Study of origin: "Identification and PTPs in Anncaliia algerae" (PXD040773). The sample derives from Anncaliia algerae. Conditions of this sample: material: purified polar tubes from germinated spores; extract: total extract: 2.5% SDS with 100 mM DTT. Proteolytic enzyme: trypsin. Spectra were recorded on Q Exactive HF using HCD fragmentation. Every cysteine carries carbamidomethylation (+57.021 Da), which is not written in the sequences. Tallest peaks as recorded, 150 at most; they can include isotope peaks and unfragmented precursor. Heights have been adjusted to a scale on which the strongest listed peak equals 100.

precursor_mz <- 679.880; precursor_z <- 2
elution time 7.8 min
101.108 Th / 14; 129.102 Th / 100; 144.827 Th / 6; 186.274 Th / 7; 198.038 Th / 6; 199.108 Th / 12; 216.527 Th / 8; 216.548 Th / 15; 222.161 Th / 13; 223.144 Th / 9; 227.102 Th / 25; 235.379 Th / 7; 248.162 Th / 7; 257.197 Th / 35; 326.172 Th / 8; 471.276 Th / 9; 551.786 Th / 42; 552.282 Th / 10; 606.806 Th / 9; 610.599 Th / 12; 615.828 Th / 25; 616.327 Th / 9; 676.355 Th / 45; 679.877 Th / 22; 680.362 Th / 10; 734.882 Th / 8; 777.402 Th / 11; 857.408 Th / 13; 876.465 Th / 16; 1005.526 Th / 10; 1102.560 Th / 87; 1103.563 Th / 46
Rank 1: KKPEVTPTETTK
Confidence in the match: 99%
Modified residues: none
Chemical formula: C59H103N15O21
Theoretical neutral mass: 1357.7453 Da
Bonds covered: 7 of 11
Precursor neutral mass: 1357.745 Da
Peptide ends: one end was not made by the enzyme
Order taken from the database: P7-T10, T11-K12
Interpreted peaks: y2 (248.162); y6 (676.355); y7 (777.402); y8 (876.465); y9 (1005.526); y10 (1102.560); y10++ (551.786); y11++ (615.828); b2 (257.197); y1-H2O (129.102); a1 (101.108); precursor++ (679.877); TP internal (199.108); PE internal (227.102); PEV internal (326.172); y10++ iso1 (552.282); y11++ iso1 (616.327); y10 iso1 (1103.563)